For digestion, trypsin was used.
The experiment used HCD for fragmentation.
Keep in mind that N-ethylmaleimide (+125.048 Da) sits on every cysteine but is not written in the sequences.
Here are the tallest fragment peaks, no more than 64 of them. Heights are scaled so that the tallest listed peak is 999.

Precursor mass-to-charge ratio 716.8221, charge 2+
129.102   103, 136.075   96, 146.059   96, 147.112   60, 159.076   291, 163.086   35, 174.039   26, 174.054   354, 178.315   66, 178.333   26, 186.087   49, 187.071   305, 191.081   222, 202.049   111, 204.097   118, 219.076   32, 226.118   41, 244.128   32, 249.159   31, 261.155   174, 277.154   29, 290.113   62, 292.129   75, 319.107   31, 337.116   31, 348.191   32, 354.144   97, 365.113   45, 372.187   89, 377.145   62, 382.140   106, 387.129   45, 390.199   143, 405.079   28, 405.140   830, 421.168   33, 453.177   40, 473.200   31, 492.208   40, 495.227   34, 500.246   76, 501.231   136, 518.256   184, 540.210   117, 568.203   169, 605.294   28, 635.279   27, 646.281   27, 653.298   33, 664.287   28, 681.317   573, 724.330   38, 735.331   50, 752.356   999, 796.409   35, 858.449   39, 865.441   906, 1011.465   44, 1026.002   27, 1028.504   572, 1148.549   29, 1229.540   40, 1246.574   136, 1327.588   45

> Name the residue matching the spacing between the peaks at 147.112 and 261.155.
The spacing comes out at 114.043. That corresponds to asparagine (N), residue mass 114.043.

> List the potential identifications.
DAW(+31.99)YLAYQENK
Reliability: strong, 90%

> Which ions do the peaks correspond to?
y1-H2O: 129.102
Imm-Y: 136.075
y1: 147.112
a2: 159.076
b2: 187.071
y2-NH3: 244.128
YL-CO internal: 249.159
y2: 261.155
YL internal: 277.154
AW(+31.99) internal: 290.113
YQ internal: 292.129
YLA internal: 348.191
W(+31.99)Y-CO internal: 354.144
y3-H2O: 372.187
a3: 377.145
W(+31.99)Y internal: 382.140
b3-H2O: 387.129
y3: 390.199
b3: 405.140
YQE internal: 421.168
AW(+31.99)Y internal: 453.177
AYQE internal: 492.208
y4-H2O: 500.246
y4-NH3: 501.231
y4: 518.256
a4: 540.210
b4: 568.203
y5-NH3: 664.287
y5: 681.317
y6-NH3: 735.331
y6: 752.356
y7: 865.441
y8: 1028.504
y9-NH3: 1229.540
y9: 1246.574